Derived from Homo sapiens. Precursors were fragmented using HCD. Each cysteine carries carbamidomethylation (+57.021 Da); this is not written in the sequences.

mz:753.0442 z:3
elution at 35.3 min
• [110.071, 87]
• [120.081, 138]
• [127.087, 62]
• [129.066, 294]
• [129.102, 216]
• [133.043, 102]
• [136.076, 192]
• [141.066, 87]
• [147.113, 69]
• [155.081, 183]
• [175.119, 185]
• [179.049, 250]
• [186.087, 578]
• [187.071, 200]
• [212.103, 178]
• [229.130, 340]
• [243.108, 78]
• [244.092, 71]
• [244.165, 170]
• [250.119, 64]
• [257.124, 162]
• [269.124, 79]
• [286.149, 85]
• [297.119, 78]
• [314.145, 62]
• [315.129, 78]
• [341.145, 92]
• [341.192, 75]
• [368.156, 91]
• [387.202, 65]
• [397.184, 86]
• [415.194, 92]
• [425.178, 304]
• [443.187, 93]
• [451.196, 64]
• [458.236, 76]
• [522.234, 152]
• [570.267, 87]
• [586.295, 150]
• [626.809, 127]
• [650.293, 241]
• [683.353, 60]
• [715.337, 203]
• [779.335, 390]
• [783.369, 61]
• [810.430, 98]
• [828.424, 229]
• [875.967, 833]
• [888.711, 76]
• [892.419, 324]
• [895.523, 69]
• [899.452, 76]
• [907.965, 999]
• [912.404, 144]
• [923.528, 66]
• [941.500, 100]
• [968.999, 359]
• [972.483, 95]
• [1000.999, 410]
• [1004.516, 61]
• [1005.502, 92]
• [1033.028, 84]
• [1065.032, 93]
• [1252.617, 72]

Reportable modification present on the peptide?
Yes, modified as follows: oxidation on M19.

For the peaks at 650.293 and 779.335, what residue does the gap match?
gap=129.042; residue=glutamate (E); residue mass=129.043

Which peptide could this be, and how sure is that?
GAGAGEPSRPVCLLLEQAM(ox)ER
Estimated probability: 99%
Competing matches: none found

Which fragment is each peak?
y1 +R at 175.119; y3 +M(ox)E at 451.196; y4 +A at 522.234; y5 +Q at 650.293; y6 +E at 779.335; y7 +L at 892.419; y8 +L at 1005.502; y15^2 at 907.965; y16^2 +E at 972.483; y17^2 +G at 1000.999; y19^2 +GA at 1065.032; b2 +GA at 129.066; b3 +G at 186.087; b4 +A at 257.124; b5 +G at 314.145; b6 +E at 443.187; b9 +PSR at 783.369; b12^2 +PVC at 570.267; b13 +L at 1252.617; b13^2 at 626.809; b14^2 +L at 683.353; y2-H2O at 286.149; y3-CH4SO at 387.202; y4-CH4SO at 458.236; y5-CH4SO at 586.295; y6-CH4SO at 715.337; y7-CH4SO at 828.424; y8-CH4SO at 941.500; y15-CH4SO^2 at 875.967; y15-NH3^2 at 899.452; y17-CH4SO^2 at 968.999; y19-CH4SO^2 at 1033.028; b6-H2O at 425.178; a4 at 229.130; a6 at 415.194; internal-GE at 187.071; internal-GAGE at 315.129; internal-PSR at 341.192; C(cam) immonium at 133.043

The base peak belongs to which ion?
m/z 907.965: y15^2, the last 15 residues (PSRPVCLLLEQAMER), charge 2+.

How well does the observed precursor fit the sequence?
Calculated m/z: 753.0403; error: +5.2 ppm.

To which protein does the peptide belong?
Roundabout homolog 4 (ROBO4, Q8WZ75), residues 425 to 445.